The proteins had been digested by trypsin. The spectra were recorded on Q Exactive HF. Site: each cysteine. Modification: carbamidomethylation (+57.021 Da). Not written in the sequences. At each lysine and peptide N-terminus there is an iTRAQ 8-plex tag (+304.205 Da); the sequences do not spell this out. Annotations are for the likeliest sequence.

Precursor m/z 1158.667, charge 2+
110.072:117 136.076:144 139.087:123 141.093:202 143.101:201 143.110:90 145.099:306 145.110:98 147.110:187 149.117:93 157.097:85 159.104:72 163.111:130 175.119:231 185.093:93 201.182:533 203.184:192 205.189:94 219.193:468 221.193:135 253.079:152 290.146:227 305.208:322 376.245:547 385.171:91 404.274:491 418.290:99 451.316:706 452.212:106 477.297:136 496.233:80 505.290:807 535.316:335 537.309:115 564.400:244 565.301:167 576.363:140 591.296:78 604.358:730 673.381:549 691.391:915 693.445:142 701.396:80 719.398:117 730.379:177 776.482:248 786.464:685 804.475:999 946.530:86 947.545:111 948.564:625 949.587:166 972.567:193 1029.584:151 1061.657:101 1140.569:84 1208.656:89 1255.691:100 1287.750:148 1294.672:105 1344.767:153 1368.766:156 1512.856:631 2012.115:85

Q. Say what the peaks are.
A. {"451.316": "y1", "564.400": "y2", "693.445": "y3", "948.564": "y6", "1061.657": "y7", "1287.750": "y9", "1344.767": "y10", "1512.856": "y12", "376.245": "b1", "505.290": "b2", "604.358": "b3", "691.391": "b4", "804.475": "b5", "972.567": "b7", "1029.584": "b8", "1255.691": "b10", "1368.766": "b11", "673.381": "b4-H2O", "786.464": "b5-H2O", "477.297": "a2", "576.363": "a3", "776.482": "a5", "157.097": "int. PS-CO", "185.093": "int. PS", "385.171": "int. PSAE", "452.212": "int. PAGPE", "565.301": "int. PAGPEL"}

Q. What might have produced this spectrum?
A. AEVSLPAGPELPSAEIK (99%)

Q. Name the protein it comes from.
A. Neuroblast differentiation-associated protein AHNAK (C7M84_008334, A0A423T9X4), residues 1458 to 1474 (not unique: other genes encoding it, 2).

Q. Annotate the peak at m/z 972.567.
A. mz=972.567; ion=b7; description=the first 7 residues (AEVSLPA), charge 1+

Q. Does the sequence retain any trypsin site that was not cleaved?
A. Missed cleavages: none.